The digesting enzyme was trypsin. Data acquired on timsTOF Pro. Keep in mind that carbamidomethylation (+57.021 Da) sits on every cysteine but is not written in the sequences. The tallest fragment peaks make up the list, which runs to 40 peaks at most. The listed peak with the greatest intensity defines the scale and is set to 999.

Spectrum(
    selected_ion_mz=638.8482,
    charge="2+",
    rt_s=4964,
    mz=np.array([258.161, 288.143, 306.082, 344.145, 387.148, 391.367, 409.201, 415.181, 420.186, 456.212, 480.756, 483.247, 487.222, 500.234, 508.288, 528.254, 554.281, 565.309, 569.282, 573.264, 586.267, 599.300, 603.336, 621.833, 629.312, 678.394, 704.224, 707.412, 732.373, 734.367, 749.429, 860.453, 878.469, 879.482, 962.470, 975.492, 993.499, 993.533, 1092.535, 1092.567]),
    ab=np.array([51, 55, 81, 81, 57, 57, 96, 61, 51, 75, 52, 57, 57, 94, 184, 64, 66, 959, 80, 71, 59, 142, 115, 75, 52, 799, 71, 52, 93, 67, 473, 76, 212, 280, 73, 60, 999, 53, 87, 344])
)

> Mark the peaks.
y4: 508.288
y5 +G: 565.309
y6 +I: 678.394
y7 +A: 749.429
y8 +E: 878.469
y9 +D: 993.499
y10 +V: 1092.567
y11++ +L: 603.336
b6: 599.300
y8-H2O: 860.453
y9-H2O: 975.492
int(VDE): 344.145
int(VDEA): 415.181

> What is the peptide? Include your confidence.
ALVDEAIGSFVR [0.99]

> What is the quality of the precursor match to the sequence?
Calc. m/z 638.8484, error -0.4 ppm.